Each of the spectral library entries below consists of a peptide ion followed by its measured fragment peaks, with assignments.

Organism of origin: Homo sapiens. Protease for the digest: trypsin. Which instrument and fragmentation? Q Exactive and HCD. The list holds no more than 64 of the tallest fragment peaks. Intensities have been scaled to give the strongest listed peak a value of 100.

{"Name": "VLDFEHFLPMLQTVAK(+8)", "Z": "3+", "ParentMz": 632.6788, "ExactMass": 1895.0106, "peaks": [[110.072, 100, "imm(H)"], [185.165, 100, "a2"], [120.081, 87, "imm(F)"], [895.520, 48, "y8"], [896.509, 36], [213.160, 34, "b2"], [676.268, 29], [789.354, 27], [136.076, 25], [155.127, 25, "y1"], [529.204, 22, "int(DFEH)"], [842.934, 21], [137.117, 20, "y1-H2O"], [226.164, 20, "y2"], [181.139, 18], [143.118, 16, "int(VA-CO)"], [199.181, 16], [183.150, 16], [1008.602, 16, "y9"], [426.282, 15, "y4"], [201.124, 15, "int(TV)"], [173.129, 15, "int(TV-CO)"], [741.358, 15, "b6"], [129.103, 14], [1156.657, 14], [888.426, 14, "b7"], [902.437, 14], [842.441, 13, "y14²⁺"], [899.486, 13], [267.109, 13, "int(EH)"], [197.129, 13], [866.531, 12], [667.429, 12, "y6"], [101.071, 12, "imm(Q)"], [1001.513, 12, "b8"], [647.366, 12], [219.149, 11], [137.104, 11], [228.135, 11], [104.053, 11, "imm(M)"], [285.133, 11, "int(HF)"], [492.258, 11, "b8-H2O²⁺"], [448.262, 11, "y8²⁺"], [102.056, 11, "imm(E)"], [171.113, 11, "int(VA)"], [215.140, 11], [187.144, 10], [1155.671, 10, "y10"], [235.106, 10], [470.244, 10, "int(PMLQ)"], [646.872, 10, "y11²⁺"], [175.120, 10], [612.655, 10], [818.450, 10], [173.056, 9], [159.092, 9], [648.278, 9], [227.176, 9], [414.179, 9, "int(FEH)"], [324.146, 9], [579.355, 9], [219.114, 9], [141.103, 9], [229.099, 9, "int(PM)"]]}
Match confidence: 99%

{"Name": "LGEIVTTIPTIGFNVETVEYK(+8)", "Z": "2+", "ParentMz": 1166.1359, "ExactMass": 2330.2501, "peaks": [[1504.786, 100, "y13"], [300.155, 37, "b3"], [413.239, 22, "b4"], [696.388, 21, "b7-H2O"], [678.379, 20], [496.279, 18], [1193.575, 17, "y10"], [399.224, 15, "int(GEIV)"], [385.243, 10, "a4"], [1350.648, 10], [1820.937, 10], [512.310, 10, "b5"], [1618.868, 10], [647.347, 9, "y5"], [714.395, 9, "b7"], [213.160, 9, "int(IV)"], [565.296, 8], [318.191, 8, "y2"], [597.327, 8], [615.333, 8], [171.113, 8, "b2"], [776.385, 8, "y6"], [1718.854, 8], [1617.837, 8, "y14"], [1040.517, 7], [1136.564, 7, "y9"], [708.427, 7], [1503.736, 7], [401.206, 7], [791.465, 7], [579.312, 7], [729.364, 6], [197.128, 6], [1242.652, 6], [858.431, 6, "y7-NH3"], [329.183, 6], [958.832, 6], [334.142, 6], [178.904, 5], [351.563, 5], [136.077, 5, "imm(Y)"], [298.177, 5], [156.419, 5], [217.150, 5], [302.558, 5]]}
Match confidence: 99%

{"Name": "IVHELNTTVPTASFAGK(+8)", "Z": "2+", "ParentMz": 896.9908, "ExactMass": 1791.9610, "peaks": [[786.425, 100, "y8"], [110.071, 54, "imm(H)"], [350.219, 45, "b3"], [479.260, 44, "b4"], [267.109, 39, "int(HE)"], [283.185, 31, "y3"], [212.149, 26, "y2"], [1201.609, 25, "y12"], [791.409, 25, "b15²⁺"], [430.246, 20, "y4"], [885.487, 20, "y9"], [782.902, 20, "b15-NH3²⁺"], [986.231, 20], [480.272, 19], [736.610, 19], [305.444, 17], [139.428, 17], [257.118, 17], [271.128, 16], [127.890, 16], [131.201, 15], [147.039, 15]]}
Match confidence: 99%

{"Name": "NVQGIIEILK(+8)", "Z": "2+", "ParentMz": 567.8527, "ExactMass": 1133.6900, "peaks": [[186.124, 100, "a2"], [713.420, 73], [211.144, 62], [183.150, 32], [120.081, 30], [921.587, 26, "y8"], [793.531, 26, "y7"], [904.564, 24, "y8-NH3"], [812.487, 24], [214.119, 22, "b2"], [310.213, 19], [169.098, 18], [511.817, 15], [141.102, 14], [101.072, 14, "imm(Q)"], [925.586, 14], [662.396, 14], [1030.633, 12], [129.103, 11], [157.134, 11], [510.340, 11, "y4"], [173.129, 11], [524.273, 11], [147.113, 11], [623.426, 11, "y5"], [213.160, 11], [454.230, 10], [452.289, 10, "y8-H2O²⁺"], [136.076, 10], [413.242, 10, "int(GIIE)"], [324.229, 10], [821.440, 10], [155.127, 10, "y1"], [127.086, 10], [159.092, 10], [268.212, 9, "y2"], [381.295, 9, "y3"], [922.560, 9], [186.088, 8], [1022.606, 8], [185.165, 8], [218.151, 8], [244.166, 7], [243.134, 7], [130.086, 7], [201.124, 7], [794.520, 7], [735.422, 7], [341.145, 6], [809.454, 6], [227.176, 6], [110.072, 6], [331.699, 6], [299.173, 6, "int(QGI)"], [185.129, 6], [541.296, 6], [137.117, 6, "y1-H2O"], [181.097, 6], [773.477, 6], [199.181, 6], [523.285, 6], [228.134, 5], [487.323, 5], [217.137, 5]]}
Match confidence: 99%